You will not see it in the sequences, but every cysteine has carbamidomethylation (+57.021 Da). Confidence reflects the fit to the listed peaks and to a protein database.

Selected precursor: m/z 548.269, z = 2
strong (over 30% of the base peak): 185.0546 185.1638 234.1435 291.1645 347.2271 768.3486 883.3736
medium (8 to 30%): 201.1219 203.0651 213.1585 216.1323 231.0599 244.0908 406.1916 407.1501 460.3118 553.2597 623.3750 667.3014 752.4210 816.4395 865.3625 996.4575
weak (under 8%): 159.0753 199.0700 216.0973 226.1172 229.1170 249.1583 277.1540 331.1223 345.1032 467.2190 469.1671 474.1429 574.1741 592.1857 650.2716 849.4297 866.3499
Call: VLDTNFDGSK [high]
PTMs: none | Cleavages seen: 8 of 9 | Precursor neutral mass: 1094.523 Da | Order not shown by the fragments: S9-K10
Ion assignments: 185.1638 [a2] | 883.3736 [y8] | 234.1435 [y2] | 291.1645 [y3] | 768.3486 [y7] | 996.4575 [y9] | 406.1916 [y4] | 213.1585 [b2] | 553.2597 [y5] | 865.3625 [y8-18] | 667.3014 [y6] | 216.1323 [y2-18] | 201.1219 [internal LD-28] | 229.1170 [internal LD] | 216.0973 [internal TN] | 866.3499 [y8-17] | 331.1223 [internal DTN] | 650.2716 [y6-17]

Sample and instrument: Proteins were proteolysed with trypsin. The measurements were made on Q Exactive.